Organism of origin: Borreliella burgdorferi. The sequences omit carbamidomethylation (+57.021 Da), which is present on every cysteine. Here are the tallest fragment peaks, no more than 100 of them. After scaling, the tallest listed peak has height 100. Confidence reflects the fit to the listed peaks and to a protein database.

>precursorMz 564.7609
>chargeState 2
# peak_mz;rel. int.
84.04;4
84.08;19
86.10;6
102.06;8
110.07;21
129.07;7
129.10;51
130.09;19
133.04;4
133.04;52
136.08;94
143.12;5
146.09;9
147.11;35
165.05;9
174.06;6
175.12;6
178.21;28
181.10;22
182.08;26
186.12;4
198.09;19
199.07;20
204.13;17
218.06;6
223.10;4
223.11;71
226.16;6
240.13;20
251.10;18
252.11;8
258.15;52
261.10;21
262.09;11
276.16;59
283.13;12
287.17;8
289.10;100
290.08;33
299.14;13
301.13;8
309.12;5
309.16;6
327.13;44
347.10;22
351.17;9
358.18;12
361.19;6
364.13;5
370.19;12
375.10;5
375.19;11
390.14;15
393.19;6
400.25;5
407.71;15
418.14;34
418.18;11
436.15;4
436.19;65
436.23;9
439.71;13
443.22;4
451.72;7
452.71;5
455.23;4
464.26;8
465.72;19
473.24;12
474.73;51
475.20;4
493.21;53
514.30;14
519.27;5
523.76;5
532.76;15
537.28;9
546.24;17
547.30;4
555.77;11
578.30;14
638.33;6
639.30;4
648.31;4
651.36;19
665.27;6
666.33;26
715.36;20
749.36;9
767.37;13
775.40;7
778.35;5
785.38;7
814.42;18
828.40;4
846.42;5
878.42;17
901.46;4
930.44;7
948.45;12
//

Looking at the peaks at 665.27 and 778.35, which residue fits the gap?
The gap equals 113.08 and corresponds to leucine or isoleucine (L/I), which has a residue mass of 113.08.

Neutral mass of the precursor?
(m/z − 1.00728) × 2 = 1127.507 Da.

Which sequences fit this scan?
{"SYYHNLM[Oxidation]GK": "confident"}

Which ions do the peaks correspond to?
- 136.08: Imm-Y
- 223.11: a2+
- 129.10: y1-H2O+
- 147.11: y1+
- 110.07: Imm-H
- 715.36: y6+
- 651.36: y6-CH4SO+
- 84.08: Imm-K-NH3
- 130.09: y1-NH3+
- 251.10: b2+
- 814.42: y7-CH4SO+
- 878.42: y7+
- 204.13: y2+
- 532.76: precursor-CH4SO++
- 407.71: y7-CH4SO++
- 514.30: y5-CH4SO+
- 578.30: y5+
- 439.71: y7++
- 358.18: y6++
- 351.17: y3+
- 287.17: y3-CH4SO+
- 464.26: y4+
- 86.10: Imm-L/I
- 665.27: b5+
- 778.35: b6+
- 400.25: y4-CH4SO+
- 186.12: y2-H2O+

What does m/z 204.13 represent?
m/z 204.13 is assigned as y2+, that is, the last 2 residues (GK), charge 1+.

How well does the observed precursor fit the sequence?
Error in ppm: +0.2 (calculated m/z 564.7608).

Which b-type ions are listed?
b2, b5 and b6.

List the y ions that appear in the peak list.
y1, y2, y3, y4, y5, y6 and y7.